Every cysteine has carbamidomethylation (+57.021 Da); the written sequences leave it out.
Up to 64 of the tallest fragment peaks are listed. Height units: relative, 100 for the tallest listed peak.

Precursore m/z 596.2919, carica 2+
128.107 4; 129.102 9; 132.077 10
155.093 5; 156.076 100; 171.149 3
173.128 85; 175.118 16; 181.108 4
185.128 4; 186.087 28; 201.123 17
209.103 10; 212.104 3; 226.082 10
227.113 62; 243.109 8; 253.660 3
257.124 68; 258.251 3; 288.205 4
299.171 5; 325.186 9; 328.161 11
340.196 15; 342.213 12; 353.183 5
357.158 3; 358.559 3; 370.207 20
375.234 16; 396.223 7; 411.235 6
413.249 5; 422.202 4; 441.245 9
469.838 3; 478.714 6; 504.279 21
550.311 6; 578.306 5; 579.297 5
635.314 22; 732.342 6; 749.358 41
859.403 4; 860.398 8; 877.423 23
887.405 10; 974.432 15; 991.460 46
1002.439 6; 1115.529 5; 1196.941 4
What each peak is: y1 175.118, y2 288.205, y3 375.234, y4 504.279, y5 635.314, y6 749.358, y7 877.423, y8 991.460, b2 201.123, y6-NH3 732.342, y7-H2O 859.403, y7-NH3 860.398, y8-NH3 974.432, a2 173.128
Peptide: SLNQNMESLR
Probability correct: 0.99
Not ruled out: nothing close
Modifications: none
Elemental formula: C47H82N16O18S
Bond coverage: 8 of 9
Observed mass: 1190.569 Da
Residues whose order the peaks leave open: S1-L2

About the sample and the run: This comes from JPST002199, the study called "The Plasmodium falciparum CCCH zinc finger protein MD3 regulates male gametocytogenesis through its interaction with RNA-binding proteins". Sample conditions: organism: Plasmodium falciparum. Proteins were cut into peptides with trypsin. Note that fragmentation was by HCD.